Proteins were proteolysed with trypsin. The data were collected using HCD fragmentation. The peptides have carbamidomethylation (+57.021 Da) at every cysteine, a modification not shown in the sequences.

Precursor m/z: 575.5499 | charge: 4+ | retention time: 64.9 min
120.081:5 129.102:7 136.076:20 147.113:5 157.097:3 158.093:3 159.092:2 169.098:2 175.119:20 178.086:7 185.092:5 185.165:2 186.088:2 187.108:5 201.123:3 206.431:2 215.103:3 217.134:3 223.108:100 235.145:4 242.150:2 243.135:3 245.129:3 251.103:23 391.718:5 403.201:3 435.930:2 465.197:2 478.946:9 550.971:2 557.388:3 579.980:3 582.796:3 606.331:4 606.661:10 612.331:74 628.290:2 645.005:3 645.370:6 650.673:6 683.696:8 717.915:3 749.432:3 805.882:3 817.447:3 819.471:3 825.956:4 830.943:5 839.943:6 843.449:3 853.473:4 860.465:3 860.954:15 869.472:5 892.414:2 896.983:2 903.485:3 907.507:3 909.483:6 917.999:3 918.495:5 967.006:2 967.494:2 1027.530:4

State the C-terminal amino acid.
R, arginine.

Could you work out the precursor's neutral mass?
2298.170 Da, found by subtracting 1.00728 from the m/z and multiplying the difference by 4.

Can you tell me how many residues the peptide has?
Residue count: 19.

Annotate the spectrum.
136.076: immonium Y, 157.097: int(PS-CO), 158.093: y1-NH3, 175.119: y1, 185.092: int(PS), 187.108: int(VD-CO), 201.123: int(LS), 215.103: int(VD), 223.108: a2, 242.150: int(QL), 251.103: b2, 435.930: y10^3+, 465.197: b4, 478.946: y11^3+, 550.971: y13^3+, 557.388: y4, 579.980: y14^3+, 612.331: y15^3+, 650.673: y16^3+, 683.696: y17^3+, 717.915: y11^2+, 825.956: y13^2+, 860.465: y14-H2O^2+, 860.954: y14-NH3^2+, 869.472: y14^2+, 909.483: y15-NH3^2+, 917.999: y15^2+, 918.495: y15^2+ 13C

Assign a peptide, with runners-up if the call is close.
#1 SYVDPSTDERLSYTQLLRR | 0.99

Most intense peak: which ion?
The ion observed at m/z 223.108 is a2. It represents the first 2 residues (SY), charge 1+, minus CO.

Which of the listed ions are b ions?
b2 and b4.